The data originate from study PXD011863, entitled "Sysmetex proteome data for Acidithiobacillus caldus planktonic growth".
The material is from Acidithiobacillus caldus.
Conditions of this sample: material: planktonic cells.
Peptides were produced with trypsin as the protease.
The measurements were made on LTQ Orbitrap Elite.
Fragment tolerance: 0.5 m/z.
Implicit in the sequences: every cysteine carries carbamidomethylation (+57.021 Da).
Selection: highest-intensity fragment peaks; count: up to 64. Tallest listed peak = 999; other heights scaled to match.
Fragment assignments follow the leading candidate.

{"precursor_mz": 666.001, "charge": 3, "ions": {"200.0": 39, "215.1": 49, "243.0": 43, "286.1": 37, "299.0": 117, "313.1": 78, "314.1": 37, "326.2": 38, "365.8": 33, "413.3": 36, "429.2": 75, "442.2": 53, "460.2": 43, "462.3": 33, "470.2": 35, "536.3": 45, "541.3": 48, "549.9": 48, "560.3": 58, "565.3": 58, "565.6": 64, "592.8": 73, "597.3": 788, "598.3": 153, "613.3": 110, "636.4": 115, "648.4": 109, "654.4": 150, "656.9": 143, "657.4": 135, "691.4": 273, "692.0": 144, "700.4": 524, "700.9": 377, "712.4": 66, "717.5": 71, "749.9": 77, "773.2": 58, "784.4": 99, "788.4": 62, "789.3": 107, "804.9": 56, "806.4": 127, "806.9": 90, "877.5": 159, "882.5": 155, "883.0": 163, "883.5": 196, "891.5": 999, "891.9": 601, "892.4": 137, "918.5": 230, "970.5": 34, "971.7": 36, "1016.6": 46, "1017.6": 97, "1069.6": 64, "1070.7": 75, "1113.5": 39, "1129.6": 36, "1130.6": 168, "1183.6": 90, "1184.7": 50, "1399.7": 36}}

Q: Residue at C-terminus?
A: That is histidine (H).

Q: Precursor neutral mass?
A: Take the m/z, subtract 1.00728, multiply what remains by 3, and you get 1994.981 Da.

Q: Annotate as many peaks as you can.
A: 243.0 [y2+ +SH], 429.2 [y3+ +W], 597.3 [y5+ +PA], 299.0 [y5++], 1113.5 [y10+], 749.9 [y14++], 806.4 [y15++ +L], 891.5 [y17++ +AV], 215.1 [b2+ +TL], 286.1 [b3+ +A], 654.4 [b6+ +VLR], 883.5 [b9+ +GTA], 442.2 [b9++], 1069.6 [b11+ +GE], 1399.7 [b14+ +DSQ], 700.4 [b14++], 877.5 [b17++ +PAW], 882.5 [y17-H2O++], 691.4 [b14-H2O++], 636.4 [b13++ or b6-H2O+], 784.4 [b16++ or a8+], 598.3 [y5+ isotope]

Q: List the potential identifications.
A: TLAVLRGTAGEDSQPAWSH
ID confidence: very high, 99%
Also possible: n/a

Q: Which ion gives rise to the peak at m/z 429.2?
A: The ion y3+ accounts for m/z 429.2: the last 3 residues (WSH), charge 1+.

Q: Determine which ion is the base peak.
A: The peak at m/z 891.5 is the ion y17++, which here means the last 17 residues (AVLRGTAGEDSQPAWSH), charge 2+.